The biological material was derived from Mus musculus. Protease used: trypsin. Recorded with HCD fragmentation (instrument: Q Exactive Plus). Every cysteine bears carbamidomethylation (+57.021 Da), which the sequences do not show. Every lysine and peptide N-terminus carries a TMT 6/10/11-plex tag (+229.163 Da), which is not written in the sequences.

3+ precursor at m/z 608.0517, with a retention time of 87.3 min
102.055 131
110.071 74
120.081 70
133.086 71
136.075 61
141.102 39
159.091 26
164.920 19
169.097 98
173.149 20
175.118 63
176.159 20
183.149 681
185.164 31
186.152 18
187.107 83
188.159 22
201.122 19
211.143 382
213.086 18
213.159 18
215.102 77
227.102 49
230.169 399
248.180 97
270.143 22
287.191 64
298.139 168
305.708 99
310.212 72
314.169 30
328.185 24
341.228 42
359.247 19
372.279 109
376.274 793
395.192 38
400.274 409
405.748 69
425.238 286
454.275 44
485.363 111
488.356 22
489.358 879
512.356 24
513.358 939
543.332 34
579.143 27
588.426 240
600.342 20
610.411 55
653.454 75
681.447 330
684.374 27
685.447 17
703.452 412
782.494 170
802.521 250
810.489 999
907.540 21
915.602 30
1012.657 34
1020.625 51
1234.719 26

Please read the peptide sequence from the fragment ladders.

For the precursor at m/z 608.0517 in charge state 3+, the neutral mass is 1821.133 Da.

From a start of water plus a proton (19.018), the y ions read from the C-terminal end:
y1 376.274: +357.256 = K(+229.16)
y2 489.358: +113.084 = L/I
y3 588.426: +99.068 = V
y4 703.452: +115.026 = D
y5 802.521: +99.069 = V
y6 915.602: +113.081 = L/I
y7 1012.657: +97.055 = P
From the last y ion to the whole peptide (MH+): 809.48 = residues not identified by this step

Here is the b series, read from the N-terminus and starting from a proton (1.007):
b1 287.191: +286.184 = G with the terminal +229.16
b2 400.274: +113.083 = L/I
b3 513.358: +113.084 = L/I
b4 610.411: +97.053 = P
b5 681.447: +71.036 = A
b6 810.489: +129.042 = E
b7 907.540: +97.051 = P
b8 1020.625: +113.085 = L/I
b10 1234.719: +214.094 = a gap that fits D + V (order open)
Mass difference, last b ion to MH+ minus H2O: 569.41 = residues not identified by this step

GLLPAEPIVDVLK is the matched peptide, and its calculated mass is 1821.138 Da. Note that the steps do not separate L from I.

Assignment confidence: 0.99
Matched peaks:
102.06 → imm E
141.10 → int. PA-CO
169.10 → int. PA
183.15 → int. LP-CO
185.16 → int. IV-CO
187.11 → int. VD-CO
211.14 → int. LP
213.16 → int. IV
215.10 → int. VD
227.10 → int. EP
230.17 → whole tag
287.19 → b1
298.14 → int. PAE
310.21 → int. PIV
314.17 → int. VDV
328.19 → int. IVD
359.25 → y1-NH3
372.28 → a2
376.27 → y1
395.19 → int. PAEP
400.27 → b2
425.24 → int. PIVD
485.36 → a3
489.36 → y2
513.36 → b3
588.43 → y3
610.41 → b4
653.45 → a5
681.45 → b5
685.45 → y4-H2O
703.45 → y4
782.49 → a6
802.52 → y5
810.49 → b6
907.54 → b7
915.60 → y6
1012.66 → y7
1020.63 → b8
1234.72 → b10